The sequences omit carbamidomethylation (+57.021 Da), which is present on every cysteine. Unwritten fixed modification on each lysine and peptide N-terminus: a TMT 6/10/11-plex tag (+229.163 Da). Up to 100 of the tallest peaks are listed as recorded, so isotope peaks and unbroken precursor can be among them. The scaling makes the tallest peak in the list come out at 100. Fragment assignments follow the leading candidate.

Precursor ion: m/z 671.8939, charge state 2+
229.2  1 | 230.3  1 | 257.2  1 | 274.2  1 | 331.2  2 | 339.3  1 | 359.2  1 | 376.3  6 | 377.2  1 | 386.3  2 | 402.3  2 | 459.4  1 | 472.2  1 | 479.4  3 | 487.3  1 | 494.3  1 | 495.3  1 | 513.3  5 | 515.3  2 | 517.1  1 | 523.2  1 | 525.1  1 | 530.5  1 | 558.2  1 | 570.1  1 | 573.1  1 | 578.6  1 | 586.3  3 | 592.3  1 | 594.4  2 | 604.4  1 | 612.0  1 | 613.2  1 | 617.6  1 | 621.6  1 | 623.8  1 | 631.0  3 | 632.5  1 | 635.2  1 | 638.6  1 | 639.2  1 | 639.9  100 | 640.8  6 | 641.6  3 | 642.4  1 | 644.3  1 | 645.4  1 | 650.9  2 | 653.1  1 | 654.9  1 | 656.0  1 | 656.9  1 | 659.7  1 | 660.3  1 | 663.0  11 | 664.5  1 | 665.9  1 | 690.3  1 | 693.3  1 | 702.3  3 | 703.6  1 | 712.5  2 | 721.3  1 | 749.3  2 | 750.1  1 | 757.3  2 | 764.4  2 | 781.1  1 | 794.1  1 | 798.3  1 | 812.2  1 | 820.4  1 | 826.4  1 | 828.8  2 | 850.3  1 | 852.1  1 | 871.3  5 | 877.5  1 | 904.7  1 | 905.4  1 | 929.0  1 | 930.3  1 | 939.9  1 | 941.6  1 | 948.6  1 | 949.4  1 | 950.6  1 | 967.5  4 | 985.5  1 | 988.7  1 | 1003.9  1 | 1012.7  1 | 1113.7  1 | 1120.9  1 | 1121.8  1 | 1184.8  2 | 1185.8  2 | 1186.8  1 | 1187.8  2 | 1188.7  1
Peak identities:
m/z 376.3: y1
m/z 377.2: y1+i
m/z 515.3: b3
m/z 586.3: b4
m/z 663.0: precursor-H2O^2
m/z 757.3: y4
m/z 967.5: b7
Possible sequences:
1. TALAYAM[Oxidation]K - 0.99
PTMs: oxidation on M7
Matched intensity: 13%
Bond coverage: 3 of 7
Order taken from the database: T1-L3, Y5-M7

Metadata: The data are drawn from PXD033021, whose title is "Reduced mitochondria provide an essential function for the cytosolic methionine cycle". The sample derives from Paratrimastix pyriformis. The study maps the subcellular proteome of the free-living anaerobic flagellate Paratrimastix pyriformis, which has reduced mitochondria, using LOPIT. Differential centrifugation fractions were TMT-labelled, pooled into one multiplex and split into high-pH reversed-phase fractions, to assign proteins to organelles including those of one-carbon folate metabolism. Recorded for this sample: material: cells; tmt channels: differential centrifugation subcellular fractions (LOPIT). Protein digestion was performed with trypsin. Instrument and fragmentation method: Orbitrap Fusion, CID. Fragment m/z values are accurate only to about 0.5.